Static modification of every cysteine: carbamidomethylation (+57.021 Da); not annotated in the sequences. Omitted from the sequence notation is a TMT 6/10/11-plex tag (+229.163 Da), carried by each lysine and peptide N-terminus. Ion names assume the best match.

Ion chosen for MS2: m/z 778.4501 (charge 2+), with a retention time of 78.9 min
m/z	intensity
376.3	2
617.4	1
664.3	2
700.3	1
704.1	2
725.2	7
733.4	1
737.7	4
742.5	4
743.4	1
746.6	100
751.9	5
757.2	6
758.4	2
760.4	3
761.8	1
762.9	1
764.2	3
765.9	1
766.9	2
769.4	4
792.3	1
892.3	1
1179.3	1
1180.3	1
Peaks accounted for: y(1) 376.3; b(5) 792.3; precursor-H2O 2+ 769.4
Call: FSSIQM[+15.9949]QLK - strong
Mods: oxidation on M6 | Observed mass: 1554.886 Da | Order not shown by the fragments: F1-Q5, M6-L8

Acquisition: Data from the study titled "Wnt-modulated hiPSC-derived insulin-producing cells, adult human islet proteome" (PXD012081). This sample is of Homo sapiens origin. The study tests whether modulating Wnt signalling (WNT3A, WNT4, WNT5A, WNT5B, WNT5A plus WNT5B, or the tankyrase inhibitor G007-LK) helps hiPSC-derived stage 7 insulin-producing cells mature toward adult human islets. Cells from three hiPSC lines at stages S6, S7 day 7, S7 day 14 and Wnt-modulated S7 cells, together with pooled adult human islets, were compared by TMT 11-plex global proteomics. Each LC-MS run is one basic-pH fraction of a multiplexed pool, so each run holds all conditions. Sample conditions: run type: fraction series; material: hiPSC-derived pancreatic endocrine cells and adult pancreatic islets (mixed in TMT pool); extract: basic pH reversed-phase peptide fraction. Protease used: trypsin. Fragment spectra were generated by CID and measured on Orbitrap Fusion. Low-resolution MS/MS; allow 0.5 m/z on fragment masses.